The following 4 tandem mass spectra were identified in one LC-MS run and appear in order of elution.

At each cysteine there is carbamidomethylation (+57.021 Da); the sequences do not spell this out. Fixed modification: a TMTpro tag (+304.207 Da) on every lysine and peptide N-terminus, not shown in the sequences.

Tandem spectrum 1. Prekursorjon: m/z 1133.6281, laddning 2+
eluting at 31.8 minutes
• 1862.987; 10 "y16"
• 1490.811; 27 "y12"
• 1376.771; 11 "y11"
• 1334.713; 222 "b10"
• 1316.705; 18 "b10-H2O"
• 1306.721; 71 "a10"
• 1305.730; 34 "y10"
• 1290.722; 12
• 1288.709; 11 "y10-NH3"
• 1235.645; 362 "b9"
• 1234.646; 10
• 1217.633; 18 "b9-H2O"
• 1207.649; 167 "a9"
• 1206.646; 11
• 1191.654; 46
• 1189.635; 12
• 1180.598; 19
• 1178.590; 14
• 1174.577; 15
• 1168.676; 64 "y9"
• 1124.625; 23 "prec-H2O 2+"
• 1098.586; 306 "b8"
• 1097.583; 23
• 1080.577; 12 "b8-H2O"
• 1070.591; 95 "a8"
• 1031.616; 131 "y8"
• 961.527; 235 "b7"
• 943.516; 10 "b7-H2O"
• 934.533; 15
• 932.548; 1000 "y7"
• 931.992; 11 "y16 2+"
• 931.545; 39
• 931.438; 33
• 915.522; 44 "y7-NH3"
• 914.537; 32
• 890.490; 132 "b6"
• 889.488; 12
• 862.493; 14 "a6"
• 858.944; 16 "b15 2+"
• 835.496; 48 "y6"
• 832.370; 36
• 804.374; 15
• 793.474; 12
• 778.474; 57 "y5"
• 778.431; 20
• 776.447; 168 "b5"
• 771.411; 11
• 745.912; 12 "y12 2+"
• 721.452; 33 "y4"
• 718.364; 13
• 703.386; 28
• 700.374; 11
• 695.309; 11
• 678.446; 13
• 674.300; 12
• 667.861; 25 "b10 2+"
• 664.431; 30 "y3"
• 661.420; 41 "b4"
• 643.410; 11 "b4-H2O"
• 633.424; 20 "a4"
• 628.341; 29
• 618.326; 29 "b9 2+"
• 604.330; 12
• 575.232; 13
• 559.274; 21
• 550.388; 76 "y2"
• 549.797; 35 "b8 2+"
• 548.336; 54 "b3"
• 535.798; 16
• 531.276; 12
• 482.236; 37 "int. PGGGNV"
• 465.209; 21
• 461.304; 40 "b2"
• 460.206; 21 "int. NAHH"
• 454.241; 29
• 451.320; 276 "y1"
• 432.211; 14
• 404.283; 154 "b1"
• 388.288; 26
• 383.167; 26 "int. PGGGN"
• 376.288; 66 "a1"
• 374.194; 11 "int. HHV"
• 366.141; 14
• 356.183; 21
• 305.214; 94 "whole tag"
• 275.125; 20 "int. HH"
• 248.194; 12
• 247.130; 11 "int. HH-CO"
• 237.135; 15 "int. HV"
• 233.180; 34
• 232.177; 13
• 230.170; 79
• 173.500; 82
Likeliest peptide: VGSLDNAHHVPGGGNVK
How sure: very high
Lower-ranked matches: none
Backbone bonds with an ion: 16 of 16

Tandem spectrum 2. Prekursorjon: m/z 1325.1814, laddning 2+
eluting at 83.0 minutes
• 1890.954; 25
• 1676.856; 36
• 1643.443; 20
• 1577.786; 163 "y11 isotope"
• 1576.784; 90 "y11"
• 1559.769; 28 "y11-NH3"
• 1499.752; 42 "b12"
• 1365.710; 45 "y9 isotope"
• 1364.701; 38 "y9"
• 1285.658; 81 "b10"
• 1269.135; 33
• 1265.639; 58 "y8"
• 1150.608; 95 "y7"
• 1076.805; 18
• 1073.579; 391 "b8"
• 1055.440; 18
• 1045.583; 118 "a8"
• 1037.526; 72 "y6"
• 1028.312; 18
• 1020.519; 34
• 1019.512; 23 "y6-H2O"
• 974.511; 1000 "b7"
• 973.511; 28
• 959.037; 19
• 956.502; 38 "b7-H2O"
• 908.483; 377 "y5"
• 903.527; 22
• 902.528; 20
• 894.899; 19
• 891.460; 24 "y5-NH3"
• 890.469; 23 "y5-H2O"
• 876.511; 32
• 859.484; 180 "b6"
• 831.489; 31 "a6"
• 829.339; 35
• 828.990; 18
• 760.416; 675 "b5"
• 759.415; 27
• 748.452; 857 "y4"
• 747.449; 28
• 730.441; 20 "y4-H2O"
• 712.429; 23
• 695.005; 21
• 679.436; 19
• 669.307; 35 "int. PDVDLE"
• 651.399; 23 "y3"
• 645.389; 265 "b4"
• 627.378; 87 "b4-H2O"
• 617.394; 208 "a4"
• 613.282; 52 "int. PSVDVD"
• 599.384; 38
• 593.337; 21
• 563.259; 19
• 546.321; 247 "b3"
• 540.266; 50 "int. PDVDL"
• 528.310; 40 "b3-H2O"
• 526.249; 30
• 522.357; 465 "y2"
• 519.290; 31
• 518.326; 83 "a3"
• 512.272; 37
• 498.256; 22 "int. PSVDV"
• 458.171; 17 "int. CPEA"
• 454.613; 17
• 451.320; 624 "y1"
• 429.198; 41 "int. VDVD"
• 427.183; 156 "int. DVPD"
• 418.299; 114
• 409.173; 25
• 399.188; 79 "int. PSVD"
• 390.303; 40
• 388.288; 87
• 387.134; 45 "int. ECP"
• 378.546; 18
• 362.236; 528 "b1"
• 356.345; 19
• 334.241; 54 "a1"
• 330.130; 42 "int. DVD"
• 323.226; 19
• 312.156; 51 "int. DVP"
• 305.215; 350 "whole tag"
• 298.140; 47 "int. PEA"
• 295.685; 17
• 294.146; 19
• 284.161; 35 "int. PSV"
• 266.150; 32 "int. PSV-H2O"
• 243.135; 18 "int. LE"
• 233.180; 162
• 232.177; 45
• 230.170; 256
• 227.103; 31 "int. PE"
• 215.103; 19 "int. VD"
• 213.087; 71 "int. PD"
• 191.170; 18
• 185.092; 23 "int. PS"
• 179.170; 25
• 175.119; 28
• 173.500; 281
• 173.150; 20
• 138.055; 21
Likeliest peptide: GPSVDVDVPDVDLECPEAK
How sure: very high
Lower-ranked matches: none
Backbone bonds with an ion: 16 of 18

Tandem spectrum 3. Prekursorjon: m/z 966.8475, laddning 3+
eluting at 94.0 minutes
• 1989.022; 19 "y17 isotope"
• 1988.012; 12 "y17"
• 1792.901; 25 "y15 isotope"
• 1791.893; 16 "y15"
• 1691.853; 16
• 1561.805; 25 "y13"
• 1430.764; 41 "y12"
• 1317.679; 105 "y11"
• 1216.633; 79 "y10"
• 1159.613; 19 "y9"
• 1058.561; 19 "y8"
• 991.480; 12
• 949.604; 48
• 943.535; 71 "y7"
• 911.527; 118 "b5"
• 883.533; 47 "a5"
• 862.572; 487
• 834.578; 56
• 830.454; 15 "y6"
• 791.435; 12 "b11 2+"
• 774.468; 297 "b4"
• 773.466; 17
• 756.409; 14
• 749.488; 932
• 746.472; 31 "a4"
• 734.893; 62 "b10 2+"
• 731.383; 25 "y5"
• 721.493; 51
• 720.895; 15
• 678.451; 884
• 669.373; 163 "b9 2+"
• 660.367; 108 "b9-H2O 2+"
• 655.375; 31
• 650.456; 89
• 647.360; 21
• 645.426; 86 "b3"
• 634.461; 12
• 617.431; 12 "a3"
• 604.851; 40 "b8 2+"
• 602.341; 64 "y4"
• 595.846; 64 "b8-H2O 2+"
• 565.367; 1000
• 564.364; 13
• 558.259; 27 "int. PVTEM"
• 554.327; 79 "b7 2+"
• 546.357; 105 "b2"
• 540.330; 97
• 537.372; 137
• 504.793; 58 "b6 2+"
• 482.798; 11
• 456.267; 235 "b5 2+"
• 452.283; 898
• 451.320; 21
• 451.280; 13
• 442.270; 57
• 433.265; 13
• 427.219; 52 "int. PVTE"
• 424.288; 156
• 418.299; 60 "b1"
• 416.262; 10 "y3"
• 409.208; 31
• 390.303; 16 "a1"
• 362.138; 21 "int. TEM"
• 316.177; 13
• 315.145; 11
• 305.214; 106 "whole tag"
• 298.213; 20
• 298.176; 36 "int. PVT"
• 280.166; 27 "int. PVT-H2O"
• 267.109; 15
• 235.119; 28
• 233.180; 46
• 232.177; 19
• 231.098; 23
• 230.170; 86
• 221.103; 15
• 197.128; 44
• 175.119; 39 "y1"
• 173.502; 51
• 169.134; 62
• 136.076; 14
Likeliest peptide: LQVEHPVTEMITGTDLVEWQLR
How sure: very high
Lower-ranked matches: none
Backbone bonds with an ion: 20 of 21

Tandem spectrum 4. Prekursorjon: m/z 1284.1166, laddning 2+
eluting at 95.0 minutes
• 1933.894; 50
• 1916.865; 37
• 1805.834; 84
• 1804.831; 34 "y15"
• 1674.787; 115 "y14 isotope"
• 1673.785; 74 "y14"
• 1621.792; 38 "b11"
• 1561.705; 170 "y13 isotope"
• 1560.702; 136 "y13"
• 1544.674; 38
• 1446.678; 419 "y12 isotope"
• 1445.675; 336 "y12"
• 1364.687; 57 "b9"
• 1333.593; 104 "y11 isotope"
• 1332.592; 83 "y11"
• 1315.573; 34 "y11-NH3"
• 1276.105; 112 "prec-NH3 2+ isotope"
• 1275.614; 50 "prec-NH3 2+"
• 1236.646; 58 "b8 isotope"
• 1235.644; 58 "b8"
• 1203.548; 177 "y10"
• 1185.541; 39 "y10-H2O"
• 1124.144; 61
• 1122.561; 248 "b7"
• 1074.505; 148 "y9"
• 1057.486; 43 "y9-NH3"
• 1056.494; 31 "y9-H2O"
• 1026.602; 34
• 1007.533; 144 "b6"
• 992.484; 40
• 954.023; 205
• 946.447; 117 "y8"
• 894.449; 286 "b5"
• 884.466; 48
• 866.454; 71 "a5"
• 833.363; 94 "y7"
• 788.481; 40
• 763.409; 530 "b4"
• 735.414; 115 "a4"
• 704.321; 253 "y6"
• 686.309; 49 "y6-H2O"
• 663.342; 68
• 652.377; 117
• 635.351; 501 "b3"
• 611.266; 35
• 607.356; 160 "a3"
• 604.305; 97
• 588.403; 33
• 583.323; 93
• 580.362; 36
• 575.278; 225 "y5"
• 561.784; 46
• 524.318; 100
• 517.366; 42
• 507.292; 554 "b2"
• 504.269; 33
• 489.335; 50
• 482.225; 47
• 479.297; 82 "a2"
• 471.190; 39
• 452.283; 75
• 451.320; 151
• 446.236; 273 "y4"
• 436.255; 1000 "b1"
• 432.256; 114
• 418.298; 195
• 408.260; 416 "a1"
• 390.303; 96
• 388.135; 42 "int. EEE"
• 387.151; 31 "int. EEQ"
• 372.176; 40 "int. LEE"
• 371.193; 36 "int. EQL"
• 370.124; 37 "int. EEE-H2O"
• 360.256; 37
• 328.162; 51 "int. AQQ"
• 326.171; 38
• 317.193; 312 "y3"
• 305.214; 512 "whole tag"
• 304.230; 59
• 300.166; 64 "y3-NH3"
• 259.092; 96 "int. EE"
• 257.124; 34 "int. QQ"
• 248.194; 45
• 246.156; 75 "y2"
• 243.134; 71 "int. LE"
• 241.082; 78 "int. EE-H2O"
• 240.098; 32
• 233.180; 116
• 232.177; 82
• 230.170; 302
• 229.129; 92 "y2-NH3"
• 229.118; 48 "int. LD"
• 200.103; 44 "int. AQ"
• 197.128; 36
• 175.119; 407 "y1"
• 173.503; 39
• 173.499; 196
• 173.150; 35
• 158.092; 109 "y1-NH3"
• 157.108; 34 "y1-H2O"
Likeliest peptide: MAQQMLDLEEQLEEEEAAR
How sure: very high
Lower-ranked matches: none
Backbone bonds with an ion: 18 of 18

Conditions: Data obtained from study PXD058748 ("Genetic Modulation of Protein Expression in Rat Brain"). Species sampled: Rattus norvegicus. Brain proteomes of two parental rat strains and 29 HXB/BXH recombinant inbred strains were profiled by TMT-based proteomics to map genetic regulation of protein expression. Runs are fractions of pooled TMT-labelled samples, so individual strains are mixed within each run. Sample details: material: whole brain. Digestion enzyme: trypsin. For these measurements the instrument was Orbitrap Fusion and fragmentation was done by HCD.